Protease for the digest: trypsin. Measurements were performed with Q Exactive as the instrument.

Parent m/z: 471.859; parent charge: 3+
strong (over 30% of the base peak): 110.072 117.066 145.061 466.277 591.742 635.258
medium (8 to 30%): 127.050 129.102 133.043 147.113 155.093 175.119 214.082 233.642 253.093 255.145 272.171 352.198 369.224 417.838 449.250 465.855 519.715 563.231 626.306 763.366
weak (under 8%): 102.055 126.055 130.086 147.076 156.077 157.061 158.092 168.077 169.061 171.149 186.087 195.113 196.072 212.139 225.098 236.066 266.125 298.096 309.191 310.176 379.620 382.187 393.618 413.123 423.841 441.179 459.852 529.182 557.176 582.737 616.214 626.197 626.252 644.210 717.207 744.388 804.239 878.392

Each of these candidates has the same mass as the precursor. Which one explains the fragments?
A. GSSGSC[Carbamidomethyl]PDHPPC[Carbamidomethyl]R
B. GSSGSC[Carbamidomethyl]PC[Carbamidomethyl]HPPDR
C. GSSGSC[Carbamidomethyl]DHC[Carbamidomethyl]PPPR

Answer: C

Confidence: confident, 99%
Peaks accounted for: 110.07 (imm. H) | 117.07 (a2) | 127.05 (b2-18) | 133.04 (imm. C(cam)) | 145.06 (b2) | 158.09 (y1-17) | 175.12 (y1) | 195.11 (int. PP) | 214.08 (b3-18) | 225.10 (int. DH-28) | 233.64 (y4^2) | 253.09 (int. DH) | 255.15 (y2-17) | 272.17 (y2) | 298.10 (int. HC[Carbamidomethyl]) | 352.20 (y3-17) | 369.22 (y3) | 382.19 (y6^2) | 413.12 (int. C[Carbamidomethyl]DH) | 423.84 (y11^3) | 449.25 (y4-17) | 465.86 (precursor-18^3) | 466.28 (y4) | 519.72 (y8^2) | 563.23 (y9^2) | 582.74 (y10-18^2) | 591.74 (y10^2) | 626.25 (y11-18^2) | 626.31 (y5) | 635.26 (y11^2) | 763.37 (y6) | 878.39 (y7)